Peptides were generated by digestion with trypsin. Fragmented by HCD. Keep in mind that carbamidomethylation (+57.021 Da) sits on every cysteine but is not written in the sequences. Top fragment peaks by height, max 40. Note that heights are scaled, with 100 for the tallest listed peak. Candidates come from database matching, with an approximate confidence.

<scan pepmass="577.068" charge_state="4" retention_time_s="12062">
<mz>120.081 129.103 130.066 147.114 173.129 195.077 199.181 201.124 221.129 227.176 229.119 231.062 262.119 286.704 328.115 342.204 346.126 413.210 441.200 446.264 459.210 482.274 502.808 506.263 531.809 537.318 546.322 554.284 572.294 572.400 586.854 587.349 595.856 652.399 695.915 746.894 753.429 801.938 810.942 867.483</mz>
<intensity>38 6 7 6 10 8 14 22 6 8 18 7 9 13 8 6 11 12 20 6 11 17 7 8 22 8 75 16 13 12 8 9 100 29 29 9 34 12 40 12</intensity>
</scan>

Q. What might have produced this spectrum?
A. ETDLLLDDSLVSIFGN[Deamidated]RRLK, near certain

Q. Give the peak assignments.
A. y1 (147.114); y4 (572.400); y4++ (286.704); y7++ (446.264); y8++ (502.808); y9++ (546.322); y10++ (595.856); y11++ (652.399); y12++ (695.915); y13++ (753.429); y14++ (810.942); y15++ (867.483); b3 (346.126); b4 (459.210); b5 (572.294); y1-H2O (129.103); y9-H2O++ (537.318); y10-H2O++ (586.854); y10-NH3++ (587.349); y14-H2O++ (801.938); b3-H2O (328.115); b4-H2O (441.200); b5-H2O (554.284); SL-CO internal (173.129); LL-CO internal (199.181); SL internal (201.124); LL internal (227.176); DL internal (229.119); DD internal (231.062); DLL internal (342.204); F immonium (120.081)

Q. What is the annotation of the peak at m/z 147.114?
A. m/z 147.114 corresponds to y1, i.e. the last residue (K), charge 1+.

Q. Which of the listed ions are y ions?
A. y1, y4, y7, y8, y9, y10, y11, y12, y13, y14 and y15.

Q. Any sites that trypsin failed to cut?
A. 2; cleavage was missed after R17 and R18.